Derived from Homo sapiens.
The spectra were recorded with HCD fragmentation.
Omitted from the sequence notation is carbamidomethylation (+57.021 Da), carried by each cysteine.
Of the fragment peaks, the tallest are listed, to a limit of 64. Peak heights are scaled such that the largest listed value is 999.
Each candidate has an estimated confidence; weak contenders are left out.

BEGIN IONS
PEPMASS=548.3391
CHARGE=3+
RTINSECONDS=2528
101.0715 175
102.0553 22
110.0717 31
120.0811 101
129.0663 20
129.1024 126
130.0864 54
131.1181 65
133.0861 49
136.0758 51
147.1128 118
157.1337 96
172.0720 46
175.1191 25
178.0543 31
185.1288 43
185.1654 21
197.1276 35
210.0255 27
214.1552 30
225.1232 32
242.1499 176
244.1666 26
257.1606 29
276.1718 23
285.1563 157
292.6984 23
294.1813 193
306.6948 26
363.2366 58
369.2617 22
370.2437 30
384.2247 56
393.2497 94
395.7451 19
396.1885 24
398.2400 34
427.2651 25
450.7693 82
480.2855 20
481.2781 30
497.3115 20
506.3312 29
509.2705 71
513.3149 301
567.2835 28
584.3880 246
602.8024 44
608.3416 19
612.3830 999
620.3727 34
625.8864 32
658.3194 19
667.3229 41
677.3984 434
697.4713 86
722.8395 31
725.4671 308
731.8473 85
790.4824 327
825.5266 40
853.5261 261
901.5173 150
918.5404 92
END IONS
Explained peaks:
| m/z | ion |
|---|---|
| 147.1128 | y1 |
| 294.1813 | y2 |
| 393.2497 | y3 |
| 197.1276 | y3++ |
| 506.3312 | y4 |
| 620.3727 | y5 |
| 677.3984 | y6 |
| 790.4824 | y7 |
| 395.7451 | y7++ |
| 918.5404 | y8 |
| 369.2617 | b3 |
| 513.3149 | b5 |
| 257.1606 | b5++ |
| 612.3830 | b6 |
| 306.6948 | b6++ |
| 725.4671 | b7 |
| 363.2366 | b7++ |
| 853.5261 | b8 |
| 427.2651 | b8++ |
| 625.8864 | b12++ |
| 129.1024 | y1-H2O |
| 130.0864 | y1-NH3 |
| 276.1718 | y2-H2O |
| 901.5173 | y8-NH3 |
| 120.0811 | b2-NH3++ |
| 584.3880 | a6 |
| 697.4713 | a7 |
| 825.5266 | a8 |
| 172.0720 | int(GN) |
| 214.1552 | int(LQ-CO) |
| 242.1499 | int(LQ) |
| 285.1563 | int(LGN) |
| 384.2247 | int(GNIV) |
| 398.2400 | int(GVLQ) |
| 101.0715 | immonium Q |
Proposed sequence: RVISGVLQLGNIVFK [99%]
Modified residues: none
Chemical formula: C76H131N21O19
Theoretical neutral mass: 1641.9930 Da
Mass error: +1.5 ppm
Matched intensity: 82%
Bonds covered: 11 of 14
Organism: Homo sapiens
Measured neutral mass: 1641.995 Da
Order not shown by the fragments: R1-I3, S4-G5